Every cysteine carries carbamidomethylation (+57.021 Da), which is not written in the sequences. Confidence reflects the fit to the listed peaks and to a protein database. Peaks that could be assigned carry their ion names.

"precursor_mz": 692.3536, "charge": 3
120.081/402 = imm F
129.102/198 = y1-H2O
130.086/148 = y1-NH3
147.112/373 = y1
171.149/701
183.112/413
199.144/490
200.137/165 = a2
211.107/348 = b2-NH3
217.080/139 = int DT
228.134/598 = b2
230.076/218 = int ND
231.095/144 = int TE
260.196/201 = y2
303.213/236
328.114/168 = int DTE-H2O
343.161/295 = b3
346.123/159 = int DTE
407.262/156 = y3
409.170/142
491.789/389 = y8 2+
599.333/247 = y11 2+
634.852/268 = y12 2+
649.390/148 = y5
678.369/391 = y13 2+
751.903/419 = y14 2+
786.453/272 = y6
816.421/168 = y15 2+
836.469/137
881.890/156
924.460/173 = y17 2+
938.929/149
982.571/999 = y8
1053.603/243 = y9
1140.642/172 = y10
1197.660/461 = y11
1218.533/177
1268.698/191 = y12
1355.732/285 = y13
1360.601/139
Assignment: LNDTEFSAGSAPVHELFLK (near certain, 99%)
Modified residues: none
Elemental formula: C94H143N23O30
Theoretical neutral mass: 2074.0371 Da
Error: +0.9 ppm
Explained intensity: 76%
Bonds covered: 15 of 18
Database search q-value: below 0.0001
Protein match: CRAL-TRIO domain-containing protein (AXG93_725s1210, A0A176WGG7)
Observed mass: 2074.039 Da
Stretches of unproven order: L1-N2, P12-V13, E15-L16

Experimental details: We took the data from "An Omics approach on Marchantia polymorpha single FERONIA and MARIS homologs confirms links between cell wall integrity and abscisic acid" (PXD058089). Sample: Marchantia polymorpha. Conditions of this sample: run type: fraction series; material: thallus with rhizoids; pooled conditions: Tak-1, Tak-2, Mpfer-1, Mpmri-1; extract: strong cation exchange fractionation; fraction: SCX fraction 8. Digestion was done with trypsin. Measured on Q Exactive Plus (HCD).